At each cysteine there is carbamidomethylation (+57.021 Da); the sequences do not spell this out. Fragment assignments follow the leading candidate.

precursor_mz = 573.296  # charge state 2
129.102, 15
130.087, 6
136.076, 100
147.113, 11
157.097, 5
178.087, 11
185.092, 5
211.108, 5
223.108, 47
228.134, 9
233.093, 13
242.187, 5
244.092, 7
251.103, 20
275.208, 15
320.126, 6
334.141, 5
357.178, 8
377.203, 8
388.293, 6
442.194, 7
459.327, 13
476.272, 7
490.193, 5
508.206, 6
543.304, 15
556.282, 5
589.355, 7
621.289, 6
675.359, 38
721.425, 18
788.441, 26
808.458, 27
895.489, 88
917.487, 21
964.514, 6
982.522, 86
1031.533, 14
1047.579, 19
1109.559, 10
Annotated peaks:
mz,ion
147.113,y1
275.208,y2
388.293,y3
459.327,y4
721.425,y6
808.458,y7
895.489,y8
982.522,y9
251.103,b2
129.102,y1-H2O
130.087,y1-NH3
964.514,y9-H2O
233.093,b2-H2O
320.126,b3-H2O
223.108,a2
242.187,internal LK
334.141,internal FDA
136.076,imm Y
First choice: YSSSFDALKK (confidence 99%)
Modifications: none; Elemental formula: C52H80N12O17; Explained intensity: 67%; Cleavages seen: 8 of 9; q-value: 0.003; Residues whose order the peaks leave open: F5-D6

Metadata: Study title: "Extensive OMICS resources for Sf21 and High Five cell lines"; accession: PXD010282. Organisms in this study: Spodoptera frugiperda and Trichoplusia ni. Sample details: strain: High Five; material: cells; extract: tryptic peptides, high pH reversed-phase prefractionated; method: MaxQuant Andromeda peak list, HCD FTMS. The protease here was trypsin. Fragments with a clear isotope pattern were recalculated as singly charged ions.